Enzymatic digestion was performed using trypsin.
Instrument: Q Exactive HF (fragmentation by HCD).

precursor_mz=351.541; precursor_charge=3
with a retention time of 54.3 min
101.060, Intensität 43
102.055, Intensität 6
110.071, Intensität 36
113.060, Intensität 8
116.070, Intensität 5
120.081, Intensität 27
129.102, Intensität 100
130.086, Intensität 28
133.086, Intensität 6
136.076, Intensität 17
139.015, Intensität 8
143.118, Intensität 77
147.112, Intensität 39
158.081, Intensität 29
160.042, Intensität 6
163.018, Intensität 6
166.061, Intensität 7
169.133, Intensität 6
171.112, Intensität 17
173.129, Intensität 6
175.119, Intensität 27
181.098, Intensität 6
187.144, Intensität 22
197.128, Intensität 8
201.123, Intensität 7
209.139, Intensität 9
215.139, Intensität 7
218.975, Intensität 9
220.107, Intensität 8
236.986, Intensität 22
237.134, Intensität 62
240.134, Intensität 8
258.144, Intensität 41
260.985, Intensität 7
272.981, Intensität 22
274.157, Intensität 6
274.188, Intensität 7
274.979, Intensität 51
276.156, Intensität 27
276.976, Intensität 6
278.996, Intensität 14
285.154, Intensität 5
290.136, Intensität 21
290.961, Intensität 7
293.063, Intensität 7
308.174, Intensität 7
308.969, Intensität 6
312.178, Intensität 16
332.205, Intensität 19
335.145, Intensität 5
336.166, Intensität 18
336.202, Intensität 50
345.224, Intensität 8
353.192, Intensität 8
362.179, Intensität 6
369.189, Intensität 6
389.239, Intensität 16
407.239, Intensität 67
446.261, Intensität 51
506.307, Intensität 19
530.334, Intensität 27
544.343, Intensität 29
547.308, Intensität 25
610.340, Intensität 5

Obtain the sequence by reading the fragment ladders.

For precursor m/z 351.541 and charge 3+: neutral mass 1051.601 Da.

Series: y; read from: C-terminus; start: water plus a proton (19.018):
y1 147.112: +128.094 = K
y2 276.156: +129.044 = E
y3 389.239: +113.083 = L/I
y4 446.261: +57.022 = G
y5 547.308: +101.047 = T
Spacing between the final y ion and MH+: 505.30 = an unassigned stretch

b series, read from the N-terminus, beginning at a proton (1.007):
b2 237.134: +236.127 = a gap that fits H + V (order open)
b3 336.202: +99.068 = V
b4 407.239: +71.037 = A
b5 506.307: +99.068 = V

Sequence with mass gaps: <gap 236.127>VAVTGLEK. Mass does not tell L from I, so L stands for either.

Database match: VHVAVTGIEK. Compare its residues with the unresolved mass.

Gap 236.127 -> VH (236.127)
The peptide's calculated mass is 1051.603 Da.

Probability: 0.99
Peaks accounted for: 147.112 -> y1+, 276.156 -> y2+, 389.239 -> y3+, 446.261 -> y4+, 547.308 -> y5+, 274.157 -> y5++, 237.134 -> b2+, 336.202 -> b3+, 407.239 -> b4+, 506.307 -> b5+, 129.102 -> y1-H2O+, 130.086 -> y1-NH3+, 258.144 -> y2-H2O+, 209.139 -> a2+, 308.174 -> internal HVA, 102.055 -> E immonium, 110.071 -> H immonium